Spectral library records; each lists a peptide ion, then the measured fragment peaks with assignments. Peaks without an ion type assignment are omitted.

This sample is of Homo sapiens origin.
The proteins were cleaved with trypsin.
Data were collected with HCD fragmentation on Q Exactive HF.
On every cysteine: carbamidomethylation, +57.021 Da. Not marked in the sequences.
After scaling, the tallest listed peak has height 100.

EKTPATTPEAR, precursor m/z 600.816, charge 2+
"84.081","15" [imm K-NH3]
"112.087","7" [imm R-NH3]
"175.119","32" [y1]
"240.135","43" [b2-H2O]
"246.156","8" [y2]
"258.146","23" [b2]
"341.184","11" [b3-H2O]
"359.193","30" [b3]
"421.721","12" [y8++]
"472.252","18" [y4]
"591.809","13" [p-H2O++]
"674.349","11" [y6]
"842.438","100" [y8]
"925.468","7" [y9-H2O]
"943.488","31" [y9]
Probability correct: 0.99

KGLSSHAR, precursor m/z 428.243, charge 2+
"84.081","100" [imm K-NH3]
"86.097","10" [imm L/I]
"101.108","9" [a1]
"110.072","12" [imm H]
"112.087","3" [imm R-NH3]
"169.097","6" [b2-NH3]
"175.119","19" [y1]
"186.124","4" [b2]
"246.156","3" [y2]
"281.198","3" [b3-H2O]
"299.208","3" [b3]
"335.686","4" [y6++]
"364.196","5" [y7++]
"383.215","3" [y3]
"419.238","11" [p-H2O++]
"419.732","26" [p-NH3++]
"470.248","9" [y4]
"557.279","24" [y5]
"670.363","14" [y6]
"710.365","3" [y7-NH3]
"727.385","53" [y7]
Probability correct: 0.99

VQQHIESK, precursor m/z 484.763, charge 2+
"72.081","100" [imm V]
"84.081","44" [imm K-NH3]
"86.097","17" [imm L/I]
"101.071","9" [imm Q]
"110.072","13" [imm H]
"129.102","55" [y1-H2O]
"130.087","14" [y1-NH3]
"147.113","19" [y1]
"211.107","14" [b2-NH3]
"216.134","9" [y2-H2O]
"228.134","27" [b2]
"234.145","31" [y2]
"345.177","9" [y3-H2O]
"363.190","12" [y3]
"426.223","18" [y7-H2O++]
"426.713","30" [y7-NH3++]
"435.228","10" [y7++]
"476.270","13" [y4]
"613.331","21" [y5]
"723.383","13" [y6-H2O]
"724.366","20" [y6-NH3]
"741.390","25" [y6]
Probability correct: 0.99

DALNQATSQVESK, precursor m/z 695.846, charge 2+
"101.071","12" [imm Q]
"129.103","28" [y1-H2O]
"147.113","21" [y1]
"159.077","25" [a2]
"187.071","56" [b2]
"228.135","22" [internal LN]
"234.145","33" [y2]
"243.109","23" [internal NQ]
"300.156","27" [b3]
"345.177","19" [y3-H2O]
"363.188","23" [y3]
"414.200","17" [b4]
"462.258","22" [y4]
"542.257","14" [b5]
"677.351","40" [y6]
"778.393","83" [y7]
"849.431","100" [y8]
"960.468","22" [y9-NH3]
"977.491","36" [y9]
"1074.512","14" [y10-NH3]
"1091.534","50" [y10]
Probability correct: 0.99

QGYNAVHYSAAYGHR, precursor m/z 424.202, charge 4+
"136.076","100" [imm Y]
"175.119","19" [y1]
"266.636","8" [y4++]
"301.129","7" [internal HY]
"369.200","40" [y3]
"376.679","8" [b7-H2O++]
"501.727","9" [b9-H2O++]
"516.219","6" [b5-H2O]
"531.246","9" [y9++]
"532.261","24" [y4]
"603.297","10" [y5]
"615.286","8" [b6-H2O]
"761.367","11" [y7]
"924.440","9" [y8]
Probability correct: 0.99